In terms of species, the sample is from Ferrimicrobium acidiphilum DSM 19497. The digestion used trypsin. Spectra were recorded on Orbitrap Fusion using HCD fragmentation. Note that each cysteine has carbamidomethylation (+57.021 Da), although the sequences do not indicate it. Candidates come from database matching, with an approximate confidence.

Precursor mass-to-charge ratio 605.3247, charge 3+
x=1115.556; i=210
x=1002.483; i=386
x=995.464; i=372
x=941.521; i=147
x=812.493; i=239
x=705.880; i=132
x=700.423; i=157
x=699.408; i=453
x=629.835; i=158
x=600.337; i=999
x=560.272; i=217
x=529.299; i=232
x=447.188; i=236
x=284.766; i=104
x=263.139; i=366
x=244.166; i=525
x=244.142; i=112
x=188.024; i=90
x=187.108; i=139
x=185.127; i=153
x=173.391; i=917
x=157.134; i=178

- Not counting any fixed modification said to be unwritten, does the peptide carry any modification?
  No.

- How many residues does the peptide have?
  Number of residues: 17.

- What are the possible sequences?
  AILEEPGYELVAAVDPK (high, 99%)

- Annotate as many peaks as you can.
  244.17,y2
529.30,y5
600.34,y6
699.41,y7
812.49,y8
941.52,y9
629.84,y12(2+)
185.13,b2
1002.48,b9
1115.56,b10
157.13,a2
447.19,internal EPGY
560.27,internal PGYEL

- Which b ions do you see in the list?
  b2, b9 and b10.